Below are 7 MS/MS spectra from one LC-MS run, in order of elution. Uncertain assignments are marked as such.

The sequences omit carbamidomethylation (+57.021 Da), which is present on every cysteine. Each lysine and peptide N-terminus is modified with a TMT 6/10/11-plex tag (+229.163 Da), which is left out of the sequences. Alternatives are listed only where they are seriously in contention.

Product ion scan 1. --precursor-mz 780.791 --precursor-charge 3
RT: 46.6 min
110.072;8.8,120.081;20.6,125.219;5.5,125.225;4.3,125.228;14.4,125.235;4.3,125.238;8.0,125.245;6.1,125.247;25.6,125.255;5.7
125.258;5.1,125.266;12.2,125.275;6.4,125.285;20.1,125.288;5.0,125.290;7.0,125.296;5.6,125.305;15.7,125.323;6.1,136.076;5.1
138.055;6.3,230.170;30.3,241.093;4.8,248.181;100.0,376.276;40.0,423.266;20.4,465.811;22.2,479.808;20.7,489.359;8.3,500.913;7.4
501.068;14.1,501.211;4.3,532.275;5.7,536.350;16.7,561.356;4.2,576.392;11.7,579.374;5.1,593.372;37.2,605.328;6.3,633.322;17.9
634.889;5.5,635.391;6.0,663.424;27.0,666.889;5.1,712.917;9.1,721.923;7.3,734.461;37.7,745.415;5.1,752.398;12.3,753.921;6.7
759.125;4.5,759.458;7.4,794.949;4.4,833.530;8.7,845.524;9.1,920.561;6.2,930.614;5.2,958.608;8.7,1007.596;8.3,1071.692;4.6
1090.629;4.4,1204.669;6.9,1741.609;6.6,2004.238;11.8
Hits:
1. KSGNIINM[+15.9949]SSVASSIK as its M+1 isotope | 0.99
Matched intensity: 43%
Cleavages seen: 12 of 15
Residues whose order the peaks leave open: K1-N4
Peaks accounted for: y1 at 376.276, y5 at 734.461, b7++ at 593.372, cleaved tag at 230.170, y4 at 663.424, b5++ at 479.808, b4++ at 423.266, b6++ at 536.350, y3 at 576.392, b4 at 845.524, y6 at 833.530, b5 at 958.608, y8 at 1007.596, y2 at 489.359, precursor-CH4SO+++ 13C at 759.458, y10-CH4SO at 1204.669, b10++ at 753.921, y7 at 920.561, a5 at 930.614, b10-NH3++ at 745.415, b8++ at 666.889, b6 at 1071.692, precursor-CH4SO+++ at 759.125, b11-NH3++ at 794.949, y9-CH4SO at 1090.629

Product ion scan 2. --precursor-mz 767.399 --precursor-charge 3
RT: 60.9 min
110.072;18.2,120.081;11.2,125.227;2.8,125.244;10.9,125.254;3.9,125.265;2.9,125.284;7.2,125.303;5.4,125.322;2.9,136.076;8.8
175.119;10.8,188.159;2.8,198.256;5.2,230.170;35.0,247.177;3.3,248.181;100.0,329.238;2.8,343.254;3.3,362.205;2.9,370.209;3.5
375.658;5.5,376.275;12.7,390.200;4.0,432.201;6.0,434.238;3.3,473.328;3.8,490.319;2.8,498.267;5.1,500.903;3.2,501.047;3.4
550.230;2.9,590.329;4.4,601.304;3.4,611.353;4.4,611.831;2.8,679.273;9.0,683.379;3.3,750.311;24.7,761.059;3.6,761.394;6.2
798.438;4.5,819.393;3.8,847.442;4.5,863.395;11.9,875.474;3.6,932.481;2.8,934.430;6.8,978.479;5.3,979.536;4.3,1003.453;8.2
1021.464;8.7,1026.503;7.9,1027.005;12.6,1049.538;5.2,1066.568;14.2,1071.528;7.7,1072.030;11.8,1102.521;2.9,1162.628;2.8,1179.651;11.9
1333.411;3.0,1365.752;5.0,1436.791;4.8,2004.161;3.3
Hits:
1. LMHQQQLN[+0.9840]VMFVGGPNTR | 0.45
2. LMHQQQLNVMFVGGPNTR as its M+1 isotope | 0.40
Peaks accounted for for the first candidate: cleaved tag at 230.170, Imm-H at 110.072, Imm-F at 120.081, y1 at 175.119, precursor-H2O+++ at 761.394, y9 at 978.479, b6++ at 498.267, y8 at 847.442, b3 at 611.353, b4++ at 370.209, y6 at 601.304, b5++ at 434.238, b1 at 343.254

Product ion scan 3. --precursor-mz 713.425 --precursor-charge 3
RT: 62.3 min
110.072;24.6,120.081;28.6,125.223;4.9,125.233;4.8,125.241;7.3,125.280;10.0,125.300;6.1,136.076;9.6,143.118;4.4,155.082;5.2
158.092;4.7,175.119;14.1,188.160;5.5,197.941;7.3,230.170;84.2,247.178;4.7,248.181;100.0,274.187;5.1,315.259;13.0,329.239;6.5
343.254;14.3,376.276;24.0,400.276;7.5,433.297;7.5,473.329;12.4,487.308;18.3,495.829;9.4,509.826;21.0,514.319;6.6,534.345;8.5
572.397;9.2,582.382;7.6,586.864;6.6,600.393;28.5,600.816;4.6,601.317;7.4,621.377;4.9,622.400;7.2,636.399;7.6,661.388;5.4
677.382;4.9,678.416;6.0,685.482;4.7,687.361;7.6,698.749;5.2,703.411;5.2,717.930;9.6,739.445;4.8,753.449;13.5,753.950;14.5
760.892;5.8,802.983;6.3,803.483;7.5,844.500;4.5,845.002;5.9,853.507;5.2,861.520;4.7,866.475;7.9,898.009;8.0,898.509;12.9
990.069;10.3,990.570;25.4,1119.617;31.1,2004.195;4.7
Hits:
1. IGNFKPGVYAVTVTGR as its M+1 isotope | 0.99
Matched intensity: 45%
Cleavages seen: 12 of 15
Residues whose order the peaks leave open: P6-G7, V13-G15
Peaks accounted for: cleaved tag at 230.170, y11 at 1119.617, Imm-F at 120.081, b5++ at 509.826, b10++ 13C at 753.950, b1 at 343.254, y1 at 175.119, b10++ at 753.449, a1 at 315.259, y15++ 13C at 898.509, b9++ at 717.930, Imm-Y at 136.076, y15++ at 898.009, y8 at 866.475, b8++ at 636.399, b2 at 400.276, b11++ 13C at 803.483, b3 at 514.319, b7++ at 586.864, b11++ at 802.983, b12-H2O++ 13C at 845.002, b4 at 661.388, b12++ at 853.507, y7 at 703.411, y1-NH3 at 158.092, b12-H2O++ at 844.500

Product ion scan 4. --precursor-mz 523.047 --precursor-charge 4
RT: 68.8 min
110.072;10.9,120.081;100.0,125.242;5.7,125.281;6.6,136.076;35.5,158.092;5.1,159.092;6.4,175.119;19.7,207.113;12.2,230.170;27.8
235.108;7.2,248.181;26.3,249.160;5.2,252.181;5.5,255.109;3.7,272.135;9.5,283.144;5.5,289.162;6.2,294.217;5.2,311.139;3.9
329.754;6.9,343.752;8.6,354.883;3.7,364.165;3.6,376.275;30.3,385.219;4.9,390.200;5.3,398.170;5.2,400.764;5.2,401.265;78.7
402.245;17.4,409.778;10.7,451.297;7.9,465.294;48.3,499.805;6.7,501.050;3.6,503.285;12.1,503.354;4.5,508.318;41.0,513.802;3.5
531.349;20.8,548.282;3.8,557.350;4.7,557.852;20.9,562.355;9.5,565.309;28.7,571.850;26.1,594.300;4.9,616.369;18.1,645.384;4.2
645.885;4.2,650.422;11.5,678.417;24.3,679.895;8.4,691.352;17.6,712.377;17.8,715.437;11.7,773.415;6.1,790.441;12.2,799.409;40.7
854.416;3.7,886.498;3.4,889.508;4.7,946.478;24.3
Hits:
1. KVDQNVFSFYLNR as its M+1 isotope | 0.99
Matched intensity: 59%
Cleavages seen: 11 of 12
Residues whose order the peaks leave open: N5-V6
Peaks accounted for: Imm-F at 120.081, b3++ at 401.265, b4++ at 465.294, y6 at 799.409, Imm-Y at 136.076, y4 at 565.309, cleaved tag at 230.170, b6++ at 571.850, y7 at 946.478, y1 at 175.119, y5 at 712.377, y3 at 402.245, int(FS-CO) at 207.113, y2-NH3 at 272.135, b2++ at 343.752, b8-H2O++ at 679.895, int(FS) at 235.108, y2 at 289.162, int(FY-CO) at 283.144, b1++ at 294.217, int(SFY) at 398.170, y1-NH3 at 158.092, y3-NH3 at 385.219, b7++ 13C at 645.885, b7++ at 645.384, int(FY) at 311.139, y4-NH3 at 548.282, b5-NH3++ at 513.802

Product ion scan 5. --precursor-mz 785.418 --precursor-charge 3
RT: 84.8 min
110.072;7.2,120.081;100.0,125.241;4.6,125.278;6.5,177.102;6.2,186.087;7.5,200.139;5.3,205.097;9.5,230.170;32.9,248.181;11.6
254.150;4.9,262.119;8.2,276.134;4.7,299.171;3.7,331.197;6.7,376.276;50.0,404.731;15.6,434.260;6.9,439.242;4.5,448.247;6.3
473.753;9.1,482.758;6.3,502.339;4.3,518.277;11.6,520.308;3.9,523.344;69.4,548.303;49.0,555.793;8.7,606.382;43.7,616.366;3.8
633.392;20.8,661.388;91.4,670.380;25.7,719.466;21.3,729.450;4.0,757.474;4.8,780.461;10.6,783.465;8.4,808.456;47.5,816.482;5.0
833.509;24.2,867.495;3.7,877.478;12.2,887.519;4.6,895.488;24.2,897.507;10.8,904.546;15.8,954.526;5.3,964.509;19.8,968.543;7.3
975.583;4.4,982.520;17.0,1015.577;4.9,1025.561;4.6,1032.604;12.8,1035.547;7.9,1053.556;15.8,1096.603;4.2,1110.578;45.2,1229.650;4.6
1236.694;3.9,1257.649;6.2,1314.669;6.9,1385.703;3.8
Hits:
1. GFNLFSSAGFGAANLM[+15.9949]FK as its M+1 isotope | 0.99
Matched intensity: 86%
Cleavages seen: 16 of 17
Residues whose order the peaks leave open: G1-F2
Peaks accounted for: Imm-F at 120.081, b4 at 661.388, y2 at 523.344, y1 at 376.276, b3 at 548.303, b5 at 808.456, b9 at 1110.578, y3-CH4SO at 606.382, cleaved tag at 230.170, y3 at 670.380, b6 at 895.488, y5-CH4SO at 833.509, y4-CH4SO at 719.466, a4 at 633.392, b7-H2O at 964.509, b7 at 982.520, b8 at 1053.556, y6-CH4SO at 904.546, y8-CH4SO at 1032.604, b6-H2O at 877.478, y5 at 897.507, a5 at 780.461, int(GF) at 205.097, y4 at 783.465, int(FN) at 262.119, b8-H2O at 1035.547, int(AN) at 186.087, y6 at 968.543, b2 at 434.260, b11 at 1314.669, b10 at 1257.649, int(GF-CO) at 177.102, a7 at 954.526, int(AGF) at 276.134, a8 at 1025.561, a10 at 1229.650, y7-CH4SO at 975.583, y8 at 1096.603, a3 at 520.308, y10-CH4SO at 1236.694, b12 at 1385.703, a6 at 867.495, int(ANL) at 299.171

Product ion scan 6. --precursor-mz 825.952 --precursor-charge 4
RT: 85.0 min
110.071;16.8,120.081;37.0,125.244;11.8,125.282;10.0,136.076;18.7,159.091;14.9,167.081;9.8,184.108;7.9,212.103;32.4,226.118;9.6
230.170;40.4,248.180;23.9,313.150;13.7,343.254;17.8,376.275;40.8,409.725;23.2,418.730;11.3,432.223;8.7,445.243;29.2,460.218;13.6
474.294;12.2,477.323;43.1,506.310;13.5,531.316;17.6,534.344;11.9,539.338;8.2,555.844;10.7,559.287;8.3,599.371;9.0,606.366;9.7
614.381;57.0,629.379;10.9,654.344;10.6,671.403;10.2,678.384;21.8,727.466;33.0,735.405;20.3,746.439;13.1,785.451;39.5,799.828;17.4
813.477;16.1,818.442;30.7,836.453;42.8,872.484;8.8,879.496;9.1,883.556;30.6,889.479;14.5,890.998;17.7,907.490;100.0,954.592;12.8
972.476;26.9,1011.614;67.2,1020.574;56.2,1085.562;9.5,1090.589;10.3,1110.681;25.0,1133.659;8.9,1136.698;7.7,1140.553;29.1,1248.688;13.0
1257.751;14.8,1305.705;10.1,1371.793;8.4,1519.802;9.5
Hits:
1. IMGFGTALLDGVDPNPTNFVGAGVIHTK as its M+1 isotope | 0.99
Matched intensity: 73%
Cleavages seen: 23 of 27
Residues whose order the peaks leave open: V12-D13, P14-N15, P16-T17, G23-V24
Peaks accounted for: b7 at 907.490, y8 at 1011.614, y3 at 614.381, b8 at 1020.574, y2 at 477.323, b6 at 836.453, y1 at 376.275, cleaved tag at 230.170, y13++ at 785.451, Imm-F at 120.081, y4 at 727.466, int(PN) at 212.103, b6-H2O at 818.442, y6 at 883.556, y9 at 1110.681, b4 at 678.384, b5 at 735.405, b1 at 343.254, y15++ at 890.998, b3 at 531.316, Imm-H at 110.071, y10 at 1257.751, b7-H2O at 889.479, int(NPT) at 313.150, int(PTNF) at 460.218, y8++ at 506.310, b10 at 1248.688, y7 at 954.592, b2 at 474.294, y10++ at 629.379, y9++ at 555.844, b11 at 1305.705, b13 at 1519.802, a7 at 879.496, b9 at 1133.659, y11 at 1371.793, int(PTNFV) at 559.287, int(PN-CO) at 184.108

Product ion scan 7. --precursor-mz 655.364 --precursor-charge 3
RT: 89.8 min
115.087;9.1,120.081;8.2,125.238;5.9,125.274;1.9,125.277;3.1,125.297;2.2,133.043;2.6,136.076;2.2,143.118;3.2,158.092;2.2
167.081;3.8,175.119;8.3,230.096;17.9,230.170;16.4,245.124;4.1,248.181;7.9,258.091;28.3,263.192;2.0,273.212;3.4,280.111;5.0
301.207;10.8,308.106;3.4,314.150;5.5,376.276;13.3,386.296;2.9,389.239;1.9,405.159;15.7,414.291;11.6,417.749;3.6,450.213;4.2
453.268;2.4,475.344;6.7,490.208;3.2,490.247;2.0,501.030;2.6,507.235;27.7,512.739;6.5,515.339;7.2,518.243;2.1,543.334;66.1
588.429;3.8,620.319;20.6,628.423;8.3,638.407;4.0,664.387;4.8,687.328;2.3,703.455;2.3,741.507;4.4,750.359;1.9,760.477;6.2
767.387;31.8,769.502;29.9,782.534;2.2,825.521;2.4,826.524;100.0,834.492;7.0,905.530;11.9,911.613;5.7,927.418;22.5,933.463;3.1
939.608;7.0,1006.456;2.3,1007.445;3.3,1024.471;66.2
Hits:
1. ALELLGIPCFLGGMSR as its M+1 isotope | 0.99
Matched intensity: 81%
Cleavages seen: 12 of 15
Residues whose order the peaks leave open: G13-S15
Peaks accounted for: b6 at 826.524, y9 at 1024.471, b3 at 543.334, y7 at 767.387, b5 at 769.502, int(PC) at 258.091, y5 at 507.235, y8 at 927.418, y6 at 620.319, int(PC-CO) at 230.096, cleaved tag at 230.170, int(PCF) at 405.159, b2 at 414.291, b1 at 301.207, y1 at 175.119, Imm-F at 120.081, a3 at 515.339, b7 at 939.608, y9++ at 512.739, a7 at 911.613, int(CF-CO) at 280.111, a5 at 741.507, y4 at 450.213, y2-NH3 at 245.124, b4-H2O at 638.407, int(CF) at 308.106, a1 at 273.212, y9-NH3 at 1007.445, y5-NH3 at 490.208, a2 at 386.296, Imm-C(cam) at 133.043, y9-H2O at 1006.456, y1-NH3 at 158.092, int(IPCF) at 518.243, y7-NH3 at 750.359

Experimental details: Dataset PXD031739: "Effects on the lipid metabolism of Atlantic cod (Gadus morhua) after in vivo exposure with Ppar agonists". Sample source (organism): Gadus morhua. Sample conditions: material: liver. Cleavage enzyme: trypsin. Fragmentation by HCD; spectra measured on Q Exactive.